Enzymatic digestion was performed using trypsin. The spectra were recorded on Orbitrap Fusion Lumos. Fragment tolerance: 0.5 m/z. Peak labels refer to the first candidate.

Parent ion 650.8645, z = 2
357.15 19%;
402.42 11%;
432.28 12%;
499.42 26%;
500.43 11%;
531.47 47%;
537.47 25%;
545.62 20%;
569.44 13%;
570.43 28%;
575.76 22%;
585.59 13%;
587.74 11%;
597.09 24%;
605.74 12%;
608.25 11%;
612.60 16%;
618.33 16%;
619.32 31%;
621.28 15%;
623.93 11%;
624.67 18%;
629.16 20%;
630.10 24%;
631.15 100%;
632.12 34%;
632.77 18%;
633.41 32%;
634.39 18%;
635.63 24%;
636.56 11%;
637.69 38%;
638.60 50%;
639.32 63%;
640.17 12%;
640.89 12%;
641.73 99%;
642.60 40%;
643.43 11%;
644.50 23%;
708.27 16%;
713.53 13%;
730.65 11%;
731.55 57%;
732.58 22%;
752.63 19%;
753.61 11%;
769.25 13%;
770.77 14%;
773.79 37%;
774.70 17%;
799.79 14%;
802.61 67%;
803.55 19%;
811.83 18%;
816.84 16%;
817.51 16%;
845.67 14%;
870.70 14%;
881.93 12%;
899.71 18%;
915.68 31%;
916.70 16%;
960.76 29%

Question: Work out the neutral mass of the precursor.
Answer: Result 1299.714 Da; calc: (m/z − 1.00728) × 2.

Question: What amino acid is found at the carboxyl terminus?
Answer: Arginine [R].

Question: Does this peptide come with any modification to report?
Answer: No, nothing to report.

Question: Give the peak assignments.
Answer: 402.42 is y3 | 499.42 is b5 | 500.43 is b5 iso1 | 531.47 is y4 | 570.43 is b6 | 641.73 is prec-H2O++ | 644.50 is y5 | 713.53 is y6-H2O | 731.55 is y6 | 732.58 is y6 iso1 | 802.61 is y7 | 803.55 is y7 iso1 | 899.71 is b9 | 915.68 is y8 | 916.70 is y8 iso1

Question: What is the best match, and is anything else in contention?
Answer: GSQILASLENLR
Assignment confidence: secure
Lower-ranked matches: none close

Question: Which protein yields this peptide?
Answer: EF-hand domain-containing protein (SELMODRAFT_444593, D8SBC9), residues 831 to 842 (not unique: other genes encoding it, 1).

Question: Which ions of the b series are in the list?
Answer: b5, b6 and b9.

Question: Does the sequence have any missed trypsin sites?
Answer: Zero.